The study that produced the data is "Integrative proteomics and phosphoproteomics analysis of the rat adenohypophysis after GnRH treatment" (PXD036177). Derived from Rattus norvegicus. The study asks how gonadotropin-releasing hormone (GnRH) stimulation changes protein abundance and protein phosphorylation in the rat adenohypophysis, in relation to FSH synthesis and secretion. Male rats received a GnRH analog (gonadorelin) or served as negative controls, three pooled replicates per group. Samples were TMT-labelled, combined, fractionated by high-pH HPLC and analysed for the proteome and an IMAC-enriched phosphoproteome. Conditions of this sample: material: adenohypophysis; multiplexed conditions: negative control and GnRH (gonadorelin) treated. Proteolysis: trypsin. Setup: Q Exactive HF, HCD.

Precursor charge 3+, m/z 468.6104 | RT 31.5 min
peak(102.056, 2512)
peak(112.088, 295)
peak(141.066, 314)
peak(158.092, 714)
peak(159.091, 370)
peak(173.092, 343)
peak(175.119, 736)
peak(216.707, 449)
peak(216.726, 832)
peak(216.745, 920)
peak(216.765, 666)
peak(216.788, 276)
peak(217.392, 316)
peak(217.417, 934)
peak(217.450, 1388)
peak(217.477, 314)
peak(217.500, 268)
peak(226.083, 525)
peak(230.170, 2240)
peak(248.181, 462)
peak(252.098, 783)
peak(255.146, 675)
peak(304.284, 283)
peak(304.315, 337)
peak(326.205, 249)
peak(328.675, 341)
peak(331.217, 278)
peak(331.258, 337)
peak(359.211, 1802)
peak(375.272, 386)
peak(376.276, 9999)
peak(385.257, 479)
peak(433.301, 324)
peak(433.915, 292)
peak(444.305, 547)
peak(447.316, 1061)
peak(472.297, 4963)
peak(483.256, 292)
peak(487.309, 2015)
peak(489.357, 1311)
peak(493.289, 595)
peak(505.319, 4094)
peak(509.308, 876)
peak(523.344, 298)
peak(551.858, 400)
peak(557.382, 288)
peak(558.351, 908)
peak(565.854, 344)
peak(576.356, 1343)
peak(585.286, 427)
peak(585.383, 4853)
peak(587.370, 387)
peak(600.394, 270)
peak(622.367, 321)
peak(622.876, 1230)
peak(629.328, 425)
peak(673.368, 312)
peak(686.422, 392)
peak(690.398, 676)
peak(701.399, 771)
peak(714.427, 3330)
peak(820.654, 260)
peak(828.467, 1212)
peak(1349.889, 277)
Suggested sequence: (tmt)-ELLENAEK(tmt) 90%; else (tmt)-EIIENAEK(tmt) 10%
PTMs: a TMT 6/10/11-plex tag on the N-terminus and a TMT 6/10/11-plex tag on K8; Molecular formula: C56[13C]8H108N12[15N]2O20; Precursor error: +1.4 ppm; Intensity explained: 63%
Annotation, taking the likeliest candidate: 102.056 imm E, 230.170 cleaved tag, 331.217 a1, 359.211 b1, 376.276 y1, 444.305 a2, 472.297 b2, 487.309 y2-18, 505.319 y2, 557.382 a3, 558.351 y3-18, 576.356 y3, 585.383 b3, 673.368 y4-17, 690.398 y4, 714.427 b4, 828.467 b5